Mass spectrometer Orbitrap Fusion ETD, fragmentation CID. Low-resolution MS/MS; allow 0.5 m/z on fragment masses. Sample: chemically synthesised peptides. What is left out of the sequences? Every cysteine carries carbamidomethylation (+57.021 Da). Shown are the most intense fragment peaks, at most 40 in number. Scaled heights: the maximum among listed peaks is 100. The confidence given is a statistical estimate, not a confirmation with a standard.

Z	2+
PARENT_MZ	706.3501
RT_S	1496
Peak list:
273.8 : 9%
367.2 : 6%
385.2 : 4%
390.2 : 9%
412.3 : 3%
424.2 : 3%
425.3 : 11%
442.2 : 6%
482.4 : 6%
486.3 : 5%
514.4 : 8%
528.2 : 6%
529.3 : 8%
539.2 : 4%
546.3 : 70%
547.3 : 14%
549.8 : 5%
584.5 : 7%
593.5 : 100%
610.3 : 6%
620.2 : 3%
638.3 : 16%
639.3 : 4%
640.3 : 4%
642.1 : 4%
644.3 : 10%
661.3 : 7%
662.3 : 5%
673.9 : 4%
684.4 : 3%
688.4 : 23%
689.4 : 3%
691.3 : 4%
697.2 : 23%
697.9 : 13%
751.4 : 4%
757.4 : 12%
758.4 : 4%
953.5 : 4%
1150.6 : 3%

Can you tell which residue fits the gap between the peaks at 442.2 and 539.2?
The gap equals 97.0 and corresponds to proline (P), which has a residue mass of 97.1.

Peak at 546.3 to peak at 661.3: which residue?
The distance between the peaks is 115.0, which fits the residue mass of aspartate (D), 115.0.

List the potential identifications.
1. [Gln->pyro-Glu]-QDSAGPVLDGARSR (0.99)

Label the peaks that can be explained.
y5+ (546.3) | y6+ (661.3) | y10++ (514.4) | y11++ (549.8) | y12++ (593.5) | b4+ (385.2) | b5+ (442.2) | b6+ (539.2) | b7+ (638.3) | b8+ (751.4) | b12+ (1150.6) | y5-H2O+ (528.2) | y5-NH3+ (529.3) | y6-NH3+ (644.3) | y7-NH3+ (757.4) | y9-NH3+ (953.5) | b4-H2O+ (367.2) | b5-H2O+ (424.2) | b5-NH3+ (425.3) | b7-H2O+ (620.2) | parent-H2O++ (697.2) | y5+ iso1 (547.3) | b7+ iso1 (639.3) | y7-NH3+ iso1 (758.4)